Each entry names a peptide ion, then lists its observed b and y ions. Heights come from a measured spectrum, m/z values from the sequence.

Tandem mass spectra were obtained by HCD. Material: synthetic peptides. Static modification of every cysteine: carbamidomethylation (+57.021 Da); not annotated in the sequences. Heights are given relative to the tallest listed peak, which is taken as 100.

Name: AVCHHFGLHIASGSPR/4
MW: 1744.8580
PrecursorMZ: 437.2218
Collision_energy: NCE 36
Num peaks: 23
171.113 5 b(2)
175.119 9 y(1)
272.172 10 y(2)
303.134 1 b(5)++
331.143 1 b(3)
359.204 3 y(3)
405.179 4 b(7)++
412.722 5 y(8)++
416.225 15 y(4)
468.202 4 b(4)
503.257 59 y(5)
530.251 4 b(9)++
571.309 4 y(11)++
574.294 100 y(6)
605.261 5 b(5)
639.839 4 y(12)++
687.378 34 y(7)
752.330 19 b(6)
809.351 8 b(7)
824.437 7 y(8)
922.435 13 b(8)
994.543 7 y(10)
1141.611 3 y(11)

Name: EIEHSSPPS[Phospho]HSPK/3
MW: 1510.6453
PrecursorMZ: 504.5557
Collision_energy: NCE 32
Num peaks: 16
147.113 15 y(1)
243.134 14 b(2)
244.166 91 y(2)
342.153 5 b(6)++
366.657 11 y(6)++
415.184 55 y(7)++
502.216 7 y(9)++
509.235 12 b(4)
570.745 11 y(10)++
596.267 12 b(5)
635.255 63 y(5)
683.299 51 b(6)
732.308 100 y(6)
829.360 25 y(7)
916.392 6 y(8)
1003.424 14 y(9)

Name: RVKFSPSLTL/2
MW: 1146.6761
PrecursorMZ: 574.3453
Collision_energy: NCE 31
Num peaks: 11
132.102 30 y(1)
233.150 100 y(2)
384.272 14 b(3)
401.732 26 b(7)++
458.274 79 b(8)++
508.798 47 b(9)++
530.318 12 y(5)
531.340 12 b(4)
618.372 47 b(5)
802.457 46 b(7)
915.541 94 b(8)

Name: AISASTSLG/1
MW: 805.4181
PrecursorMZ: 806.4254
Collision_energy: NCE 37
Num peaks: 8
185.128 100 b(2)
189.123 33 y(2)
272.160 88 b(3)
276.155 11 y(3)
343.198 25 b(4)
430.230 14 b(5)
535.272 5 y(6)
618.309 5 b(7)

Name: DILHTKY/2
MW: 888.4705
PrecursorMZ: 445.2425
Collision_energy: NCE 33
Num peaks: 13
182.081 74 y(1)
229.118 84 b(2)
274.645 37 y(4)++
310.176 49 y(2)
331.187 49 y(5)++
342.202 3 b(3)
387.729 11 y(6)++
411.224 75 y(3)
479.261 22 b(4)
548.283 100 y(4)
580.309 20 b(5)
661.367 78 y(5)
708.404 10 b(6)

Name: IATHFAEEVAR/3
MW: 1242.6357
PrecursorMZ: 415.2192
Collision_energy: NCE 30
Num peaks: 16
175.119 20 y(1)
185.128 7 b(2)
246.156 20 y(2)
345.224 23 y(3)
423.235 6 b(4)
474.267 27 y(4)
479.741 96 y(8)++
530.265 19 y(9)++
565.783 59 y(10)++
570.303 6 b(5)
603.310 27 y(5)
641.341 4 b(6)
674.347 73 y(6)
770.383 4 b(7)
821.415 100 y(7)
958.474 9 y(8)

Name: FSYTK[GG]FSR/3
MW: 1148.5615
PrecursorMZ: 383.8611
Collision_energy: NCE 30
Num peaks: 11
175.119 17 y(1)
235.108 19 b(2)
262.151 38 y(2)
326.182 4 y(4)++
376.706 12 y(5)++
398.171 1 b(3)
409.219 100 y(3)
458.238 4 y(6)++
499.219 3 b(4)
651.357 26 y(4)
752.405 39 y(5)

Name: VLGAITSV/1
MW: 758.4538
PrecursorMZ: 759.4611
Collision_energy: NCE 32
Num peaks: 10
205.118 12 y(2)
213.160 23 b(2)
270.181 58 b(3)
306.166 12 y(3)
341.218 100 b(4)
419.250 3 y(4)
454.302 10 b(5)
555.350 6 b(6)
642.382 2 b(7)
660.393 1 y(7)

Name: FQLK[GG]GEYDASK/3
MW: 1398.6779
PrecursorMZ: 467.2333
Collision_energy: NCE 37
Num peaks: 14
147.113 44 y(1)
234.145 77 y(2)
276.134 100 b(2)
292.140 1 y(5)++
305.182 74 y(3)
385.172 1 y(7)++
389.218 17 b(3)
420.209 62 y(4)
506.241 6 y(8)++
562.783 2 y(9)++
583.272 55 y(5)
712.315 12 y(6)
769.336 83 y(7)
1011.474 6 y(8)

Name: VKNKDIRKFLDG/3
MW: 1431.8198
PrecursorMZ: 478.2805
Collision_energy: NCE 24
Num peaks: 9
191.066 2 y(2)
228.171 2 b(2)
424.753 100 y(7)++
470.309 1 b(4)
546.314 1 y(9)++
585.336 27 b(5)
603.336 20 y(10)++
621.888 4 b(10)++
667.383 7 y(11)++

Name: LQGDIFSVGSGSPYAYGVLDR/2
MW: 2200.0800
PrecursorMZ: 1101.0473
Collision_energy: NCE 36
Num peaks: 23
175.119 63 y(1)
242.150 49 b(2)
290.146 9 y(2)
299.171 10 b(3)
403.230 14 y(3)
414.198 44 b(4)
502.298 5 y(4)
527.282 6 b(5)
559.320 25 y(5)
674.351 1 b(6)
722.383 20 y(6)
793.420 15 y(7)
956.484 5 y(8)
1053.536 45 y(9)
1140.568 12 y(10)
1197.590 29 y(11)
1284.622 21 y(12)
1341.643 100 y(13)
1440.712 27 y(14)
1527.744 42 y(15)
1674.812 23 y(16)
1787.896 2 y(17)
1959.945 3 y(19)

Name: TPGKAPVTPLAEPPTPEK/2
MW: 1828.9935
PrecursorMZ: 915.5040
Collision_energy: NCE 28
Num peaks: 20
199.108 9 b(2)
256.129 2 b(3)
373.208 22 y(3)
384.224 43 b(4)
455.261 91 b(5)
581.827 3 b(12)++
651.382 5 b(7)
668.361 71 y(6)
752.430 17 b(8)
787.943 4 y(15)++
816.454 20 y(16)++
842.451 4 b(17)++
864.980 12 y(17)++
868.441 3 y(8)
1078.578 30 y(10)
1162.647 28 b(12)
1179.626 11 y(11)
1375.747 100 y(13)
1446.784 26 y(14)
1457.800 4 b(15)